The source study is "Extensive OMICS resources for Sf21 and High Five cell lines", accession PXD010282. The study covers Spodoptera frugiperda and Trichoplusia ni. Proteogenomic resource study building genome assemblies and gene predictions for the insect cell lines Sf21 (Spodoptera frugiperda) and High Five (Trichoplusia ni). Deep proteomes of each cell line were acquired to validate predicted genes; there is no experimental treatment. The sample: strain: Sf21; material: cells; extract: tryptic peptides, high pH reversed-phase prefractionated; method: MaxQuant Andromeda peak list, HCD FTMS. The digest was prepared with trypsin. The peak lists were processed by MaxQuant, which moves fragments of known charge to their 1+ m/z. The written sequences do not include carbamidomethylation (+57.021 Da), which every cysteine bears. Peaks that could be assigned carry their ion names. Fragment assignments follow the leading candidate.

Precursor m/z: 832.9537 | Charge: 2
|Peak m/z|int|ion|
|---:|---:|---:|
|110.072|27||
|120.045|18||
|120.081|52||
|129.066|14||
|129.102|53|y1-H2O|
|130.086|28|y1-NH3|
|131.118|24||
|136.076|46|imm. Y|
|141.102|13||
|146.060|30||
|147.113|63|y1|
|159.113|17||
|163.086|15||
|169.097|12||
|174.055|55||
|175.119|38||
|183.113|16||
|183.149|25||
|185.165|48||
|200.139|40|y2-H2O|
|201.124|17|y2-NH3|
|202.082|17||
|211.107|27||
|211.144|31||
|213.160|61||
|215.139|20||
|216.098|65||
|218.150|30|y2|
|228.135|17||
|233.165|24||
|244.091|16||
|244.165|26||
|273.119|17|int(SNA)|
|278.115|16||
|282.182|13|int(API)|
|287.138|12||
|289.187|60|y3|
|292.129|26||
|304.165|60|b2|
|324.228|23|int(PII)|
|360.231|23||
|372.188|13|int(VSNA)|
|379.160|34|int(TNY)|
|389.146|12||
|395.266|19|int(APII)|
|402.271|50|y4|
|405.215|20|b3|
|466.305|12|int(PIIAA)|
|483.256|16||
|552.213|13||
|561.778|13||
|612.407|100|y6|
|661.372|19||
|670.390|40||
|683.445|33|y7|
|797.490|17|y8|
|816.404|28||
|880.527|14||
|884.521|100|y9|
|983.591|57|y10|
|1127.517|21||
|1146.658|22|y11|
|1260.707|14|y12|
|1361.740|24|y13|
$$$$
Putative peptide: IW(+3.99)TNYVSNAPIIAAK (prob. 90%)
Formula: C77H121N19O22 | Calculated monoisotopic mass: 1663.8934 Da | Matched intensity: 50% | Bond coverage: 12 of 14 | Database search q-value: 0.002 | Measured neutral mass: 1663.893 Da